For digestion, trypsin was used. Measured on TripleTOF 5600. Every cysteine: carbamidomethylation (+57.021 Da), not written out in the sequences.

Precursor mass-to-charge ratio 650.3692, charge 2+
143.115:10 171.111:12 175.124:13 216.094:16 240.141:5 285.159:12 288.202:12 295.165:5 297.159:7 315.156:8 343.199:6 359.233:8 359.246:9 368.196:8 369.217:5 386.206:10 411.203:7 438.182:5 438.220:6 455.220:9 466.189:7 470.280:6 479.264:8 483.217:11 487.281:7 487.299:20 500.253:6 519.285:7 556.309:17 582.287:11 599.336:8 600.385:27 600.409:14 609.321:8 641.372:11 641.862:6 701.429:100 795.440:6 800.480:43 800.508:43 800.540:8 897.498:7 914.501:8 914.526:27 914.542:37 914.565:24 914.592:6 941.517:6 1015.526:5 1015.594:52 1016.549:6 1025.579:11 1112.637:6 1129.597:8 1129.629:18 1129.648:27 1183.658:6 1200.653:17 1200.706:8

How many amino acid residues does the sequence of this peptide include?
12 residues long.

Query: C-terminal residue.
Residue: arginine (R).

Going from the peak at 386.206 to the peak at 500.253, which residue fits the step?
The gap comes to 114.047. The residue that fits is asparagine (N), residue mass 114.043.

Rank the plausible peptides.
VANTNVTLQALR (99%)

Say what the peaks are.
171.111  b2
285.159  b3
288.202  y2
343.199  TLQ internal
359.246  y3
368.196  b4-H2O
386.206  b4
470.280  y4-NH3
483.217  b5-NH3
487.299  y4
500.253  b5
556.309  y10-H2O²⁺
582.287  b6-NH3
600.385  y5
641.372  parent-H2O²⁺
641.862  parent-NH3²⁺
701.429  y6
795.440  b8-H2O
800.508  y7
897.498  y8-NH3
914.542  y8
941.517  b9
1015.594  y9
1129.629  y10
1183.658  y11-NH3
1200.653  y11

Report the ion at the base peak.
The m/z 701.429 peak is y6, meaning the last 6 residues (TLQALR), charge 1+.